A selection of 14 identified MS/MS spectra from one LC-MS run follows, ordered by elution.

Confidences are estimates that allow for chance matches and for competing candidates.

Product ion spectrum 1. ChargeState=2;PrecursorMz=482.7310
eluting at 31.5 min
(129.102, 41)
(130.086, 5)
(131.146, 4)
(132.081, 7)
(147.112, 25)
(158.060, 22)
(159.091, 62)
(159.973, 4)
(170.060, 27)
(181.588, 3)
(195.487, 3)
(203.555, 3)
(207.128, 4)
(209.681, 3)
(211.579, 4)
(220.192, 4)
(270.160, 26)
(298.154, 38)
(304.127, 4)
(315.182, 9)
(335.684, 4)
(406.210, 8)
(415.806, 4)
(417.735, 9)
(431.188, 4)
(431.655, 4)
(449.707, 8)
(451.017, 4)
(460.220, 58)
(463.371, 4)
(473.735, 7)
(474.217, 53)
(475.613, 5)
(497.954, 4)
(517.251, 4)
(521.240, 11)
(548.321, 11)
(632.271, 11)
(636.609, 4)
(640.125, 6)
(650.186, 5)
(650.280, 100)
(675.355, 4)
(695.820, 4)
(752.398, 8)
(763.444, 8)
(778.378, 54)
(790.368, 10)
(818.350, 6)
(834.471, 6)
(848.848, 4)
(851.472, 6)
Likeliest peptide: WKEDQMK
Assignment confidence: very high, 99%
Explained intensity: 57%
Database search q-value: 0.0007
Peak identities: 129.102 is y1-H2O, 130.086 is y1-NH3, 147.112 is y1, 159.091 is Imm-W, 298.154 is b2-NH3, 315.182 is b2, 406.210 is y3, 474.217 is parent-NH3++, 521.240 is y4, 632.271 is y5-H2O, 650.280 is y5, 778.378 is y6, 818.350 is b6

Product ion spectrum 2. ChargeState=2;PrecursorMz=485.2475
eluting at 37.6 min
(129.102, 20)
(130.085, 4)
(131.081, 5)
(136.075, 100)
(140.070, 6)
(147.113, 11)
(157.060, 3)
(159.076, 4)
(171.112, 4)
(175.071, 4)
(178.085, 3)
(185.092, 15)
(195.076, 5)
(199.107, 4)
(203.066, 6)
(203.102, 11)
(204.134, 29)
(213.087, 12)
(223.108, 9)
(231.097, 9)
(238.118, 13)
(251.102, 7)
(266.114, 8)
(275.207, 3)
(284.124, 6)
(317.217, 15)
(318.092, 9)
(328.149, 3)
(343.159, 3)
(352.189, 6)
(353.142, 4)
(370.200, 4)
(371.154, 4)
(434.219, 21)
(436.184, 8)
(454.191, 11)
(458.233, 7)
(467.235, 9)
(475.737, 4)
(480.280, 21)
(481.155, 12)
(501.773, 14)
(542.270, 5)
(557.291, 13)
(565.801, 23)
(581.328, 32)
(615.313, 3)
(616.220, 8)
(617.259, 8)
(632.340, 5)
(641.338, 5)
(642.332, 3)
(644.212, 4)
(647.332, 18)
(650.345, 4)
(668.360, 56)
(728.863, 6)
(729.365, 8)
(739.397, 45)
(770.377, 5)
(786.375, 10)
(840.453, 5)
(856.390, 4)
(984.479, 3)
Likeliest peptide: ETASTYLGK
Assignment confidence: very high, 99%
Explained intensity: 54%
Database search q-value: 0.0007
Peak identities: 129.102 is y1-H2O, 130.085 is y1-NH3, 131.081 is int AS-CO, 136.075 is Imm-Y, 147.113 is y1, 159.076 is int AS, 171.112 is int LG, 203.102 is a2, 204.134 is y2, 213.087 is b2-H2O, 231.097 is b2, 284.124 is b3-H2O, 317.217 is y3, 370.200 is y7++, 371.154 is b4-H2O, 480.280 is y4, 581.328 is y5, 650.345 is y6-H2O, 668.360 is y6, 739.397 is y7

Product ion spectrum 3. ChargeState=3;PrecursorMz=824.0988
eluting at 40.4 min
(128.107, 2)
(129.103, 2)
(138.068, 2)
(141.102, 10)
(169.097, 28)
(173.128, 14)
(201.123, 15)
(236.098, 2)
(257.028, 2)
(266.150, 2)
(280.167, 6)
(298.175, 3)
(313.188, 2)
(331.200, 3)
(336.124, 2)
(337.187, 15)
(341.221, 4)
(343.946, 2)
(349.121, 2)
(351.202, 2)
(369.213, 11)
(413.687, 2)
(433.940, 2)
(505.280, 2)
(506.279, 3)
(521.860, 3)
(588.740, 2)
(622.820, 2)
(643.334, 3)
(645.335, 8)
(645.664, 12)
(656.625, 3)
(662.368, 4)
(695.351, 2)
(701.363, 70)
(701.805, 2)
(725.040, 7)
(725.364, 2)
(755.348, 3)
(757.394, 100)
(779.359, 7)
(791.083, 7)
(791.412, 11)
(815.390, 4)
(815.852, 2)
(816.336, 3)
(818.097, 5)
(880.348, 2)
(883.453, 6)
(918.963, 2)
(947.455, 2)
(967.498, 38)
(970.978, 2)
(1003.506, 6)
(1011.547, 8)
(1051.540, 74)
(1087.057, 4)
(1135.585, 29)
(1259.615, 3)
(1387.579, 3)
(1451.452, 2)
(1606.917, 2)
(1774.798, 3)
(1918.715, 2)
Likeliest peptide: VTPAPAPAPESEPSKPSIAPSQPSK
Assignment confidence: high, 90%
Explained intensity: 62%
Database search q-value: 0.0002
Peak identities: 129.103 is y1-H2O, 173.128 is a2, 201.123 is b2, 266.150 is int PAP, 280.167 is b3-H2O, 298.175 is b3, 313.188 is y3-H2O, 331.200 is y3, 337.187 is int PAPA, 341.221 is a4, 351.202 is b4-H2O, 369.213 is b4, 505.280 is int PAPAPA, 506.279 is y10++, 643.334 is y6, 662.368 is y13++, 725.040 is y22+++, 757.394 is y23+++, 818.097 is parent-H2O+++, 883.453 is y17++, 918.963 is y18++, 967.498 is y19++, 1011.547 is y10, 1051.540 is y21++, 1087.057 is y22++, 1135.585 is y23++

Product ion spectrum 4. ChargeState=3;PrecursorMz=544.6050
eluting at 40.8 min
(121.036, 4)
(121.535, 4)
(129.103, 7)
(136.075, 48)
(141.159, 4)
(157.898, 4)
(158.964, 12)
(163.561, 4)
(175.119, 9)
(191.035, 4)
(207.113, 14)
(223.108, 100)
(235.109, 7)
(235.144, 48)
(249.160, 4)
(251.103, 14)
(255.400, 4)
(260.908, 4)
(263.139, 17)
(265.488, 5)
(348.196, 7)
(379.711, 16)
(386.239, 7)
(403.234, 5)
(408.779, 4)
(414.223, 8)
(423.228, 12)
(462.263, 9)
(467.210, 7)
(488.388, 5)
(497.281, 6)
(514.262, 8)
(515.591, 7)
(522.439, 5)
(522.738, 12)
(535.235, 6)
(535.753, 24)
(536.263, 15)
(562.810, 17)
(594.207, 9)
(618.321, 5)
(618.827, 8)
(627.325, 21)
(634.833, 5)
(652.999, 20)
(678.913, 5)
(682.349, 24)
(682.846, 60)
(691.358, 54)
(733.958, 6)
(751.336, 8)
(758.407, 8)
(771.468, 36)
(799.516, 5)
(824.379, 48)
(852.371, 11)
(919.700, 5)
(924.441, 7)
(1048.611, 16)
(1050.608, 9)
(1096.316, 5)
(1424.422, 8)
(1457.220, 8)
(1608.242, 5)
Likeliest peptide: SYQESEHPIVSSIR
Assignment confidence: high, 90%
Explained intensity: 47%
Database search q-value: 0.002
Peak identities: 136.075 is Imm-Y, 175.119 is y1, 223.108 is a2, 251.103 is b2, 386.239 is y7++, 462.263 is y4, 515.591 is y13+++, 562.810 is y10++, 618.321 is y11-H2O++, 618.827 is y11-NH3++, 627.325 is y11++, 682.349 is y12-H2O++, 682.846 is y12-NH3++, 691.358 is y12++, 771.468 is y7

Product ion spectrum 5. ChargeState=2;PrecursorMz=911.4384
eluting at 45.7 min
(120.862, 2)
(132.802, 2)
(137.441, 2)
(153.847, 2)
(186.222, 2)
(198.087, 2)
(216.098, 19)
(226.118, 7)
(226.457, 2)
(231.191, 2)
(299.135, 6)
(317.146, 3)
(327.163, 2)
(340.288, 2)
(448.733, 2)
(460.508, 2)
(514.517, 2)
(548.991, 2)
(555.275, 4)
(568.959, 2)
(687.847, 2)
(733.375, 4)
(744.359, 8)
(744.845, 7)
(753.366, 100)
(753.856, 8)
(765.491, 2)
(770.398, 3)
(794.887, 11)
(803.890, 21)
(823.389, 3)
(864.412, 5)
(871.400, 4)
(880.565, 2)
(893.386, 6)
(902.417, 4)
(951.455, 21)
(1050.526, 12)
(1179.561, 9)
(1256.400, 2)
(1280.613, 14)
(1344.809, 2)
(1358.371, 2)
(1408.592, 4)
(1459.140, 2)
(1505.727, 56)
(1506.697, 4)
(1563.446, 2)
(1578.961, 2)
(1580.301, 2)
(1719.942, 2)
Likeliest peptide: NTTPQTEVSMEQTSLR
Assignment confidence: very high, 99%
Explained intensity: 80%
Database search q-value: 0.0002
Peak identities: 198.087 is b2-H2O, 216.098 is b2, 226.118 is int PQ, 299.135 is b3-H2O, 317.146 is b3, 327.163 is int TPQ, 555.275 is int PQTEV, 733.375 is y6, 744.359 is y13-H2O++, 744.845 is y13-NH3++, 753.366 is y13++, 794.887 is y14-H2O++, 803.890 is y14++, 864.412 is y7, 871.400 is b8, 902.417 is parent-H2O++, 951.455 is y8, 1050.526 is y9, 1179.561 is y10, 1280.613 is y11, 1505.727 is y13

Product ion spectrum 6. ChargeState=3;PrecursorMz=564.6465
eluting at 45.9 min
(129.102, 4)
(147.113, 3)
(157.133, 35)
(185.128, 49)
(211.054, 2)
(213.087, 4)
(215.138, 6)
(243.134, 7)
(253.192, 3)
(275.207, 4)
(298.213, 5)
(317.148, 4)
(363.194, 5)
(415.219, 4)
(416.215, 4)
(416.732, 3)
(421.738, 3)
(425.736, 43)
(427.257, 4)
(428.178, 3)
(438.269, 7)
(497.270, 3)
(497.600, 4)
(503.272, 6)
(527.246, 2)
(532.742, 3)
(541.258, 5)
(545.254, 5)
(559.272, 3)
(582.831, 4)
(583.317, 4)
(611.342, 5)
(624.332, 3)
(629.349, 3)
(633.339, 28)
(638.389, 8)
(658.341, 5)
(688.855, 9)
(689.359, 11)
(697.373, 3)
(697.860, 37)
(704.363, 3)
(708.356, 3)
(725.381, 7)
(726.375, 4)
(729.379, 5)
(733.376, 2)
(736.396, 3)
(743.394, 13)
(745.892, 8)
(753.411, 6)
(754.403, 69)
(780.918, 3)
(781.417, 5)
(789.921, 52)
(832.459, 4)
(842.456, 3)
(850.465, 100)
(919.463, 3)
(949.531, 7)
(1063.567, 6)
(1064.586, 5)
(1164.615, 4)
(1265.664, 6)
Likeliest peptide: IAIETTNVPDTVYKK
Assignment confidence: very high, 99%
Explained intensity: 89%
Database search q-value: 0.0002
Peak identities: 129.102 is y1-H2O, 147.113 is y1, 157.133 is a2, 185.128 is b2, 213.087 is int PD, 215.138 is int IE-CO, 243.134 is int IE, 275.207 is y2, 298.213 is b3, 317.148 is int TTN, 415.219 is int AIET, 416.215 is int TTNV, 416.732 is y7-H2O++, 425.736 is y7++, 427.257 is b4, 438.269 is y3, 503.272 is y13+++, 611.342 is b6-H2O, 624.332 is y11-H2O++, 629.349 is b6, 633.339 is y11++, 638.389 is y5, 688.855 is y12-H2O++, 689.359 is y12-H2O++ isotope, 697.860 is y12++, 704.363 is int PDTVYK, 725.381 is b7-H2O, 726.375 is b7-NH3, 736.396 is y6-NH3, 743.394 is b7, 745.892 is y13-NH3++, 753.411 is y6, 754.403 is y13++, 780.918 is y14-H2O++, 781.417 is y14-NH3++, 789.921 is y14++, 832.459 is y7-H2O, 842.456 is b8, 850.465 is y7, 949.531 is y8, 1063.567 is y9, 1164.615 is y10, 1265.664 is y11

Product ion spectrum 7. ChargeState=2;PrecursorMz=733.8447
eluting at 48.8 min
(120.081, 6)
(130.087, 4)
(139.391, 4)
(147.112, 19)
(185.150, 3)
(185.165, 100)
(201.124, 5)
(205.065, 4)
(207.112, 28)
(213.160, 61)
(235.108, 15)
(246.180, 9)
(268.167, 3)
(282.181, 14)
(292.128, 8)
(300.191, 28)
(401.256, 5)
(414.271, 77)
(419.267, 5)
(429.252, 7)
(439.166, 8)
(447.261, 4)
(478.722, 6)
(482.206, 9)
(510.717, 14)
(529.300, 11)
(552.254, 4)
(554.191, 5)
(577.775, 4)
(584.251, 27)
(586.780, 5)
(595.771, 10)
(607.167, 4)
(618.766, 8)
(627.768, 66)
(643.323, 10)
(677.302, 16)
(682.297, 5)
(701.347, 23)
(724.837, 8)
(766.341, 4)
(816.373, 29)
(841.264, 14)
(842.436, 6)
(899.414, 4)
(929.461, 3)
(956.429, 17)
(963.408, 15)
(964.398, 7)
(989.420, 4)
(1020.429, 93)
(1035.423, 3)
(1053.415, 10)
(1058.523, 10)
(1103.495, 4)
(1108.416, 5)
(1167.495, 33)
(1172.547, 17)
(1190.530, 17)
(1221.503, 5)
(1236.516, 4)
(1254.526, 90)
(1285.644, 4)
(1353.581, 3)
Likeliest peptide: LVSFGM(+15.99)DGDDPAVK
Assignment confidence: very high, 99%
Explained intensity: 88%
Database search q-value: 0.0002
Peak identities: 120.081 is Imm-F, 130.087 is y1-NH3, 147.112 is y1, 185.165 is a2, 205.065 is int GM(+15.99), 207.112 is int SF-CO, 213.160 is b2, 235.108 is int SF, 246.180 is y2, 268.167 is int PAV, 282.181 is b3-H2O, 292.128 is int SFG, 300.191 is b3, 414.271 is y4, 419.267 is a4, 429.252 is b4-H2O, 439.166 is int SFGM(+15.99), 447.261 is b4, 478.722 is y10-CH4SO++, 482.206 is y9++, 510.717 is y10++, 529.300 is y5, 552.254 is y11-CH4SO++, 584.251 is y11++, 595.771 is y12-CH4SO++, 618.766 is y12-H2O++, 627.768 is y12++, 677.302 is y13++, 701.347 is y7, 724.837 is parent-H2O++, 766.341 is b7, 816.373 is y8, 899.414 is y9-CH4SO, 956.429 is y10-CH4SO, 963.408 is y9, 989.420 is b10-CH4SO, 1020.429 is y10, 1053.415 is b10, 1103.495 is y11-CH4SO, 1167.495 is y11, 1190.530 is y12-CH4SO, 1221.503 is b12, 1236.516 is y12-H2O, 1254.526 is y12

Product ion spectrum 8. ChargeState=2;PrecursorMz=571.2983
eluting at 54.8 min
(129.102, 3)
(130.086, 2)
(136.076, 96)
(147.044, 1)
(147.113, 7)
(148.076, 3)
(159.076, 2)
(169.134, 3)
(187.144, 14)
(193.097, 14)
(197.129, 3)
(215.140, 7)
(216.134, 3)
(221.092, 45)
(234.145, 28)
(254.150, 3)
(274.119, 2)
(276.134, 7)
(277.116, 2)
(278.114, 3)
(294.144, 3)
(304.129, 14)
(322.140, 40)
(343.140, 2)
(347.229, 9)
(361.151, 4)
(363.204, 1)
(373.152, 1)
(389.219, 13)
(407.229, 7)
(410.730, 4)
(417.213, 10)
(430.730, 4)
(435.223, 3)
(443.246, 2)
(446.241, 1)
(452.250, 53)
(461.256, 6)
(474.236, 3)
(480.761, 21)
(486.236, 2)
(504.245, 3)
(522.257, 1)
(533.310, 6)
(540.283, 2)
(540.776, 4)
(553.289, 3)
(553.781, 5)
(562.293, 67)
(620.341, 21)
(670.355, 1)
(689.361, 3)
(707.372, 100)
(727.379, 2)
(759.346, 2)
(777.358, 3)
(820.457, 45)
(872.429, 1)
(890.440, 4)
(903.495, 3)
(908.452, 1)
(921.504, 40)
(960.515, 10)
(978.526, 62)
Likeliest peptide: YGTLSSWISK
Assignment confidence: very high, 99%
Explained intensity: 92%
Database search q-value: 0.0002
Peak identities: 129.102 is y1-H2O, 130.086 is y1-NH3, 136.076 is Imm-Y, 147.113 is y1, 159.076 is int GT, 187.144 is int TL-CO, 193.097 is a2, 197.129 is int TL-H2O, 215.140 is int TL, 216.134 is y2-H2O, 221.092 is b2, 234.145 is y2, 274.119 is int SW, 294.144 is a3, 304.129 is b3-H2O, 322.140 is b3, 343.140 is int SSW-H2O, 347.229 is y3, 361.151 is int SSW, 407.229 is a4, 410.730 is y7++, 417.213 is b4-H2O, 435.223 is b4, 452.250 is y8-H2O++, 461.256 is y8++, 474.236 is int LSSW, 480.761 is y9-H2O++, 504.245 is b5-H2O, 522.257 is b5, 533.310 is y4, 562.293 is parent-H2O++, 620.341 is y5, 689.361 is y6-H2O, 707.372 is y6, 777.358 is b7-H2O, 820.457 is y7, 890.440 is b8-H2O, 903.495 is y8-H2O, 908.452 is b8, 921.504 is y8, 960.515 is y9-H2O, 978.526 is y9

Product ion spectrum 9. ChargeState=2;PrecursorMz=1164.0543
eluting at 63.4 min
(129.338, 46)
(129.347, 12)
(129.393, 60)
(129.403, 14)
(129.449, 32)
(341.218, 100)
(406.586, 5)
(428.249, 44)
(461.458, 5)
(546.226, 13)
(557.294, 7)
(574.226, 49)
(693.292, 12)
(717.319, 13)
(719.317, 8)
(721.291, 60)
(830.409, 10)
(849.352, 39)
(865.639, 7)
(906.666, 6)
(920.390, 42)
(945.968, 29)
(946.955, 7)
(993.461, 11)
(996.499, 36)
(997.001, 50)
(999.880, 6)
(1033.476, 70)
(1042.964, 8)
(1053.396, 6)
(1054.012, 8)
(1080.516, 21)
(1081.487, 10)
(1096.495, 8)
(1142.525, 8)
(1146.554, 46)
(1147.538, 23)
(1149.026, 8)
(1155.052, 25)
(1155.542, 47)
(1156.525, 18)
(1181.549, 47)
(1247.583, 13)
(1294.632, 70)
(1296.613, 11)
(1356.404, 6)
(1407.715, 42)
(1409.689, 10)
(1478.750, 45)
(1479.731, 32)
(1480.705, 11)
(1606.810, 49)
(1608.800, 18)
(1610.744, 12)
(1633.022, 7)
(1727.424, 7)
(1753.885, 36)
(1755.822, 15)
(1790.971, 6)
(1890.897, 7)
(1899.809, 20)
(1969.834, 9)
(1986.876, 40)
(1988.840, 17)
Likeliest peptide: YGDTHFQAIITSYLC(+57.02)ESPPK
Assignment confidence: very high, 99%
Explained intensity: 68%
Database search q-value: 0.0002
Peak identities: 341.218 is y3, 428.249 is y4, 546.226 is a5, 557.294 is y5, 574.226 is b5, 717.319 is y6, 721.291 is b6, 830.409 is y7, 849.352 is b7, 920.390 is b8, 945.968 is y16++, 993.461 is y8, 996.499 is y17++, 997.001 is y17++ isotope, 1033.476 is b9, 1054.012 is y18++, 1080.516 is y9, 1146.554 is b10, 1155.052 is parent-H2O++, 1155.542 is parent-NH3++, 1181.549 is y10, 1294.632 is y11, 1407.715 is y12, 1478.750 is y13, 1606.810 is y14, 1753.885 is y15, 1969.834 is b17-NH3, 1986.876 is b17

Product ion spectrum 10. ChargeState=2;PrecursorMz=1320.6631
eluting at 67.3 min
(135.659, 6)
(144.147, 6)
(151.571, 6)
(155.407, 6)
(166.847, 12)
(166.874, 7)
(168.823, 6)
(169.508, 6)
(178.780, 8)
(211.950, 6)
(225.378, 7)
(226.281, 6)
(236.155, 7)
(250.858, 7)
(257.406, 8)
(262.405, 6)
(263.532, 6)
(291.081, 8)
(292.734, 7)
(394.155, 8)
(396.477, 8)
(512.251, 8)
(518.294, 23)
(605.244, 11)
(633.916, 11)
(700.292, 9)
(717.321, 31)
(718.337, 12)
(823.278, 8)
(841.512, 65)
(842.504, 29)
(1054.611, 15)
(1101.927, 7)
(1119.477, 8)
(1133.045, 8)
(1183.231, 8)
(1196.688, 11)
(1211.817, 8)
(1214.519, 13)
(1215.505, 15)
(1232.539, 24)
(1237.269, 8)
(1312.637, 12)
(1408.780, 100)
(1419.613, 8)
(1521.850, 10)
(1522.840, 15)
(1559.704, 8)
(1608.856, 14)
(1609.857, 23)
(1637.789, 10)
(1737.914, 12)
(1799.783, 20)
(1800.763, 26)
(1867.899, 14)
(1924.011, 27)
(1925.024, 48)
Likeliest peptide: LC(+57.02)DTNIGEESLPDAANVPLLGLSNK
Assignment confidence: high, 90%
Explained intensity: 52%
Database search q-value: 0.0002
Peak identities: 518.294 is y5, 700.292 is b6-NH3, 717.321 is b6, 841.512 is y8, 1054.611 is y10, 1119.477 is b10, 1196.688 is y12, 1214.519 is b11-H2O, 1215.505 is b11-NH3, 1232.539 is b11, 1408.780 is y14, 1521.850 is y15, 1737.914 is y17, 1799.783 is b17, 1924.011 is y19, 1925.024 is y19 isotope

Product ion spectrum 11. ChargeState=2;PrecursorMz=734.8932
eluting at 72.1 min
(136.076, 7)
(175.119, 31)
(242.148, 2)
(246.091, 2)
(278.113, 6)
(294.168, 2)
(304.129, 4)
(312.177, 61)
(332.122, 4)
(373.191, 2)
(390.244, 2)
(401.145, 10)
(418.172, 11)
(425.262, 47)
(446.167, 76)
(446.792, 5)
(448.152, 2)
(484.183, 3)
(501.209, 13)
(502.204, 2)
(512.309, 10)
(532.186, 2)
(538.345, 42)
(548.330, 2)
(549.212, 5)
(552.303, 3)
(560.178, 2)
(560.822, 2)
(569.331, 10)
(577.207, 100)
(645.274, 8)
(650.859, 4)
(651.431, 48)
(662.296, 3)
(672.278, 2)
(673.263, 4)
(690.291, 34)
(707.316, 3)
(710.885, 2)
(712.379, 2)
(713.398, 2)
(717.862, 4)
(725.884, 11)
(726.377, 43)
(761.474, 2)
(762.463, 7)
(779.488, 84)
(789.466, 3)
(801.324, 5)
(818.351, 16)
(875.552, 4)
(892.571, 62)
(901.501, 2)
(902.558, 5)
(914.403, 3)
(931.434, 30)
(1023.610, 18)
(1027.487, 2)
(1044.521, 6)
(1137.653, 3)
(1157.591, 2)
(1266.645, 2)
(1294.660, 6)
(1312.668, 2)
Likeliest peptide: (-17.03)-QGYNMLQLLIHR
Assignment confidence: very high, 99%
Explained intensity: 92%
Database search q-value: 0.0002
Peak identities: 136.076 is Imm-Y, 175.119 is y1, 242.148 is int LQ, 246.091 is int NM, 278.113 is int YN, 294.168 is y2-H2O, 304.129 is a3, 312.177 is y2, 332.122 is b3, 373.191 is int MLQ, 390.244 is y6++, 418.172 is a4, 425.262 is y3, 446.167 is b4, 446.792 is y7++, 512.309 is y8++, 538.345 is y4, 549.212 is a5, 560.178 is b5-NH3, 560.822 is y9-NH3++, 569.331 is y9++, 577.207 is b5, 650.859 is y10++, 651.431 is y5, 662.296 is a6, 672.278 is b6-H2O, 673.263 is b6-NH3, 690.291 is b6, 725.884 is parent-H2O++, 726.377 is parent-NH3++, 762.463 is y6-NH3, 779.488 is y6, 801.324 is b7-NH3, 818.351 is b7, 875.552 is y7-NH3, 892.571 is y7, 914.403 is b8-NH3, 931.434 is b8, 1023.610 is y8, 1027.487 is b9-NH3, 1044.521 is b9, 1137.653 is y9, 1157.591 is b10, 1294.660 is b11

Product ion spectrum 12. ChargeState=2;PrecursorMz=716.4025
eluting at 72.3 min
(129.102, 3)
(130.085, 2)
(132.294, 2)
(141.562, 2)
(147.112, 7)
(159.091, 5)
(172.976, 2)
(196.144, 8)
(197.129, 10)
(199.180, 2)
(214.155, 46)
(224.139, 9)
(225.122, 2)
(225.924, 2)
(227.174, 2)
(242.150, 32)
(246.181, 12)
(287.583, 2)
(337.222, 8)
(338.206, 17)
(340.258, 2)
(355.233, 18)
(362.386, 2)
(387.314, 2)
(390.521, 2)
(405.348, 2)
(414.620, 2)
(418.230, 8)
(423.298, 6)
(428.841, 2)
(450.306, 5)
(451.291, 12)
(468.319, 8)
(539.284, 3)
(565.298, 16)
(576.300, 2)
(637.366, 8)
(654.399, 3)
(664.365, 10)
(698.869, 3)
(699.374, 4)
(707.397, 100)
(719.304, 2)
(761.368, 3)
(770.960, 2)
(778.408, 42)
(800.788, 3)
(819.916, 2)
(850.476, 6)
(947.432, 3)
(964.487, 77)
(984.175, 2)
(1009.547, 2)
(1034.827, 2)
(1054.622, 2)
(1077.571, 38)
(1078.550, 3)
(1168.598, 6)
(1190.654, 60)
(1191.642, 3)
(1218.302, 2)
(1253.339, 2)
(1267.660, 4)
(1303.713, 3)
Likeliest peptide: QILLWNVFGDVK
Assignment confidence: very high, 99%
Explained intensity: 85%
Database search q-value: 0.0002
Peak identities: 129.102 is y1-H2O, 130.085 is y1-NH3, 147.112 is y1, 159.091 is Imm-W, 199.180 is int IL-CO, 214.155 is a2, 224.139 is b2-H2O, 225.122 is b2-NH3, 227.174 is int IL, 242.150 is b2, 246.181 is y2, 337.222 is b3-H2O, 338.206 is b3-NH3, 340.258 is int ILL, 355.233 is b3, 418.230 is y4, 450.306 is b4-H2O, 451.291 is b4-NH3, 468.319 is b4, 539.284 is y9++, 565.298 is y5, 637.366 is b5-NH3, 654.399 is b5, 664.365 is y6, 707.397 is parent-H2O++, 778.408 is y7, 850.476 is b7-NH3, 964.487 is y8, 1077.571 is y9, 1190.654 is y10

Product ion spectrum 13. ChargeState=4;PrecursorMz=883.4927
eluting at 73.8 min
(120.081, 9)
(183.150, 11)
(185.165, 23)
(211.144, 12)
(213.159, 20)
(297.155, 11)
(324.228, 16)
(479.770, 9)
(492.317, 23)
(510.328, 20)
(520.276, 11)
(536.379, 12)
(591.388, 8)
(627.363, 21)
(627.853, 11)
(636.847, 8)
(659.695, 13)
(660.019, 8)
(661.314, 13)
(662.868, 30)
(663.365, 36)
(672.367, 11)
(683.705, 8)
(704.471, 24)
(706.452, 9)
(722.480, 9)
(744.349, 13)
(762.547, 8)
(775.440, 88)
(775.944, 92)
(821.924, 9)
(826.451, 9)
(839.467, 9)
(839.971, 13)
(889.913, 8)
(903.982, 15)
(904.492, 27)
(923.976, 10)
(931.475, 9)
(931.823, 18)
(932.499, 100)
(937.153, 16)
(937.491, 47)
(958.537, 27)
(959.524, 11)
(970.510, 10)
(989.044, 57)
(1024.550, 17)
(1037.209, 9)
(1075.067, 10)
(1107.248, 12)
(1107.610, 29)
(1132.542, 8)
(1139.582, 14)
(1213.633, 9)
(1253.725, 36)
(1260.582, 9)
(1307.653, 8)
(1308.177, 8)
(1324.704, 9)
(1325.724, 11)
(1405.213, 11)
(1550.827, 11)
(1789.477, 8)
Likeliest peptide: VIPILSVPVSTFETALGEQPQAPVVPNVKPFEK
Assignment confidence: high, 90%
Explained intensity: 63%
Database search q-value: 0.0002
Peak identities: 120.081 is Imm-F, 183.150 is int IP-CO, 185.165 is a2, 211.144 is int IP, 213.159 is b2, 297.155 is int PQA, 324.228 is int IPI, 479.770 is y8++, 510.328 is int PILSV, 520.276 is y4, 536.379 is b5, 627.363 is y11++, 659.695 is y18+++, 661.314 is int PVSTFE, 704.471 is b7-H2O, 722.480 is b7, 775.440 is y14++, 775.944 is y14++ isotope, 839.467 is y15++, 839.971 is y15++ isotope, 903.982 is y16++, 923.976 is y17-NH3++, 932.499 is y17++, 937.153 is y26+++, 937.491 is y26+++ isotope, 958.537 is y8, 989.044 is y18++, 1024.550 is y19++, 1253.725 is y11

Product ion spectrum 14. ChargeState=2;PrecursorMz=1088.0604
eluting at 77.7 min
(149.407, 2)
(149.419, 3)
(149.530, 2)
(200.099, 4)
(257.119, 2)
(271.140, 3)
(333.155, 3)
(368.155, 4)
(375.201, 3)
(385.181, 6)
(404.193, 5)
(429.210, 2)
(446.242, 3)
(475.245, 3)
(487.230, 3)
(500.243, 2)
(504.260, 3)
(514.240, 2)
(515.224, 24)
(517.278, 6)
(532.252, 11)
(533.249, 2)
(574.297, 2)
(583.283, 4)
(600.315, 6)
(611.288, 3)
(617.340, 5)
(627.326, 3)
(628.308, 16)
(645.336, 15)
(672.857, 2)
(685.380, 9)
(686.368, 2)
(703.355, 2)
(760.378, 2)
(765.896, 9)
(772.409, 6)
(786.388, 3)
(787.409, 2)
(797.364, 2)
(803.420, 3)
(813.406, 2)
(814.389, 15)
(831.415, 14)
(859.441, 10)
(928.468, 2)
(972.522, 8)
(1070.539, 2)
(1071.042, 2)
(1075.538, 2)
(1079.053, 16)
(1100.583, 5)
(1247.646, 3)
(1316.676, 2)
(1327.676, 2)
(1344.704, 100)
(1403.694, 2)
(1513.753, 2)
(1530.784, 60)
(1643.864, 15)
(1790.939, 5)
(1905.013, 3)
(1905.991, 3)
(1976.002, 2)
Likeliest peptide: QAANFIWPFQLSSPLGGWR
Assignment confidence: very high, 99%
Explained intensity: 86%
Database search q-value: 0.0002
Peak identities: 271.140 is b3, 333.155 is int ANF, 368.155 is b4-NH3, 375.201 is int NFI, 385.181 is b4, 404.193 is int AANF, 446.242 is int ANFI, 475.245 is y4, 504.260 is a5, 514.240 is b5-H2O, 515.224 is b5-NH3, 532.252 is b5, 617.340 is a6, 627.326 is b6-H2O, 628.308 is b6-NH3, 645.336 is b6, 672.857 is y12++, 685.380 is y6, 765.896 is y13++, 772.409 is y7, 803.420 is a7, 813.406 is b7-H2O, 814.389 is b7-NH3, 831.415 is b7, 859.441 is y8, 928.468 is b8, 972.522 is y9, 1075.538 is b9, 1079.053 is parent-H2O++, 1100.583 is y10, 1247.646 is y11, 1316.676 is b11, 1327.676 is y12-NH3, 1344.704 is y12, 1513.753 is y13-NH3, 1530.784 is y13, 1643.864 is y14, 1790.939 is y15, 1976.002 is y17

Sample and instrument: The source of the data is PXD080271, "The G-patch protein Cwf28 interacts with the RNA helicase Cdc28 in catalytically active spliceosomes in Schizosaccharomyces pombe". Sample: Schizosaccharomyces pombe. Conditions of this sample: strain: h- cwf28-TAP::KanMX4; genotype: Cwf28 C-terminally TAP-tagged; material: tandem affinity purification eluate from cells; treatment: bait: Cwf28-TAP; medium: YE + 5S, 32 °C; extract: tandem affinity purification, tryptic digest. enzyme=trypsin. Spectra were recorded on LTQ Orbitrap Elite using HCD fragmentation.